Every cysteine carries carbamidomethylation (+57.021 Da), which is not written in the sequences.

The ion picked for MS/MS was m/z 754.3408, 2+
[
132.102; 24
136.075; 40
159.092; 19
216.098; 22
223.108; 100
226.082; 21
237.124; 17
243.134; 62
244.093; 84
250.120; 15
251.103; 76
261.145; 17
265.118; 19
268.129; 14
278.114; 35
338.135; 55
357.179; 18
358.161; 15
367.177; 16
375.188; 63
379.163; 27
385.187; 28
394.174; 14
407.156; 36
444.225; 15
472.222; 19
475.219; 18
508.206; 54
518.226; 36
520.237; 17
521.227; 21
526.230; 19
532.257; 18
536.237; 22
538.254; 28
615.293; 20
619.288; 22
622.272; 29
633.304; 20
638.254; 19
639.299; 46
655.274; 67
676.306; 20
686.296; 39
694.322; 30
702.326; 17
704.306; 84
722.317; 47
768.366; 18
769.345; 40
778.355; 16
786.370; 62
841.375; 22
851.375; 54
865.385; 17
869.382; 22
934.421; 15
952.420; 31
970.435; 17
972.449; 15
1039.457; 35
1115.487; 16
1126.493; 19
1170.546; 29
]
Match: SYSPTWFTYNEL (0.99)
Mods: none | Chemical formula: C72H94N14O22 | Calculated mass: 1506.6667 Da | Error: +0.2 ppm | Intensity explained: 80% | Bonds covered: 9 of 11 | Peptide ends: one end was not made by the enzyme | Stretches of unproven order: S1-Y2, P4-T5
Peak identities: 132.10 -> y1 | 136.08 -> immonium Y | 159.09 -> immonium W | 216.10 -> int(NE-28) | 223.11 -> a2 | 226.08 -> int(NE-18) | 237.12 -> int(TY-28) | 243.13 -> y2-18 | 244.09 -> int(NE) | 250.12 -> int(YN-28) | 251.10 -> b2 | 261.15 -> y2 | 265.12 -> int(TY) | 278.11 -> int(YN) | 338.14 -> b3 | 357.18 -> y3-18 | 358.16 -> y3-17 | 367.18 -> int(PTW-18) | 375.19 -> y3 | 379.16 -> int(TYN) | 385.19 -> int(PTW) | 407.16 -> int(YNE) | 472.22 -> int(SPTW) | 508.21 -> int(TYNE) | 518.23 -> b5-18 | 520.24 -> y4-18 | 521.23 -> y4-17 | 526.23 -> int(FTYN) | 532.26 -> int(PTWF) | 536.24 -> b5 | 538.25 -> y4 | 622.27 -> y5-17 | 633.30 -> int(PTWFT) | 639.30 -> y5 | 694.32 -> a6 | 704.31 -> b6-18 | 722.32 -> b6 | 768.37 -> y6-18 | 769.35 -> y6-17 | 786.37 -> y6 | 851.38 -> b7-18 | 869.38 -> b7 | 952.42 -> b8-18 | 970.44 -> b8 | 972.45 -> y7 | 1115.49 -> b9-18 | 1170.55 -> y9

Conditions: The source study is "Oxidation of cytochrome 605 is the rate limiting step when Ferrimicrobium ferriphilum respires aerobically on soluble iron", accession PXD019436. In terms of species, the sample is from Ferrimicrobium acidiphilum DSM 19497. Digestion protease: trypsin. Fragmentation was carried out by HCD, with Orbitrap Fusion as the instrument.